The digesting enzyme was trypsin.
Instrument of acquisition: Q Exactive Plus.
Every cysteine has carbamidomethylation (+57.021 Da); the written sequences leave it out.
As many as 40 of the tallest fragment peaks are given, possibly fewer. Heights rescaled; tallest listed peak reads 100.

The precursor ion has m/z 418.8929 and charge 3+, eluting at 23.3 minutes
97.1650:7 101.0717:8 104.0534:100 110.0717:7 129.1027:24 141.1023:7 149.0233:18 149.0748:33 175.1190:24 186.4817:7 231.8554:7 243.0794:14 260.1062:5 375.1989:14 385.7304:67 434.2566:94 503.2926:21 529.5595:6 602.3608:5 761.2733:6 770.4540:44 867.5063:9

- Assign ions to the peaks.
  * 175.1190 = y(1) +R
* 375.1989 = y(3) +AE
* 503.2926 = y(4) +K
* 602.3608 = y(5) +V
* 770.4540 = y(7) +PA
* 385.7304 = y(7)(2+)
* 867.5063 = y(8) +P
* 434.2566 = y(8)(2+)
* 260.1062 = b(2) +MQ
* 243.0794 = b(2)-NH3
* 101.0717 = immonium Q
* 104.0534 = immonium M

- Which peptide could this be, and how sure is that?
  1. MQGAPPAVKAER - 0.99

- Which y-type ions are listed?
  y1, y3, y4, y5, y7 and y8.

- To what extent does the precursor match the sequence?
  m/z (calc) = 418.8923; error = +1.5 ppm.

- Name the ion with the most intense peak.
  The ion at m/z 104.0534 is immonium M, corresponding to the immonium ion of methionine.

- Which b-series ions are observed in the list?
  b2.